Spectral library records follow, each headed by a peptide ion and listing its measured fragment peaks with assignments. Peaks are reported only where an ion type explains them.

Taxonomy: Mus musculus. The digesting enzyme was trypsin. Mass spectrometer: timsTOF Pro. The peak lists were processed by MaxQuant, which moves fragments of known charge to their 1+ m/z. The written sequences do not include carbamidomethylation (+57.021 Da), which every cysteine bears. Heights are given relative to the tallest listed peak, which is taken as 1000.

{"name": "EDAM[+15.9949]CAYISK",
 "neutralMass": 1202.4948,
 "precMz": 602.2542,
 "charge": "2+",
 "MZ": [234.143, 245.076, 298.104, 316.115, 347.228, 395.137, 399.149, 445.137, 480.216, 510.291, 581.330, 605.172, 676.206, 694.218, 741.359, 824.393, 839.269, 888.393, 895.431, 959.434],
 "I": [94, 55, 101, 100, 150, 138, 103, 324, 72, 234, 381, 133, 254, 76, 1000, 107, 105, 415, 204, 261],
 "label": ["y2", "b2", "b3-H2O", "b3", "y3", "internal CAY", "b4-CH4SO", "b4-H2O", "y8 2+", "y4", "y5", "b5-H2O", "b6-H2O", "b6", "y6", "y7-CH4SO", "b7-H2O", "y7", "y8-CH4SO", "y8"]}
ID confidence: 0.99

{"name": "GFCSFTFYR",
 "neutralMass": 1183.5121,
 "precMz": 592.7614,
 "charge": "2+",
 "MZ": [321.155, 358.675, 365.125, 485.250, 490.720, 496.181, 569.275, 586.297, 733.365, 820.398, 962.416, 963.406, 980.432],
 "I": [12, 13, 10, 110, 23, 21, 46, 344, 549, 1000, 81, 29, 655],
 "label": ["y2-NH3", "y5-NH3 2+", "b3", "y3", "y7 2+", "internal CSFT", "y4-NH3", "y4", "y5", "y6", "y7-H2O", "y7-NH3", "y7"]}
ID confidence: 0.99

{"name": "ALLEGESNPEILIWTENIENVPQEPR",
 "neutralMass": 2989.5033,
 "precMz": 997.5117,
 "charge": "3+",
 "MZ": [272.171, 427.252, 453.268, 512.241, 531.219, 609.294, 613.317, 626.323, 700.351, 725.388, 796.386, 806.397, 814.394, 839.438, 951.448, 968.476, 1040.487, 1153.574, 1195.604, 1266.645, 1324.649, 1379.741, 1425.696],
 "I": [35, 86, 60, 27, 38, 60, 31, 1000, 68, 107, 42, 39, 136, 126, 65, 364, 64, 123, 65, 61, 56, 43, 38],
 "label": ["y2", "b4", "internal PEIL", "y4-NH3", "internal WTEN", "y5-NH3", "b6", "y5", "b7", "y6", "b8-H2O", "y13 2+", "b8", "y7", "y8-NH3", "y8", "b10", "b11", "y10", "b12", "y11", "b13", "y12"]}
ID confidence: 0.99

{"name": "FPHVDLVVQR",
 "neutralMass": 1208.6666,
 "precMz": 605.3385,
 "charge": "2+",
 "MZ": [328.185, 352.161, 382.185, 402.242, 449.214, 481.254, 501.314, 614.398, 661.363, 729.424, 828.490, 965.555, 1062.606],
 "I": [44, 79, 122, 91, 44, 73, 113, 387, 42, 1000, 934, 291, 454],
 "label": ["internal VDL", "internal HVD", "b3", "y3", "internal PHVD", "b4", "y4", "y5", "internal PHVDLV", "y6", "y7", "y8", "y9"]}
ID confidence: 0.99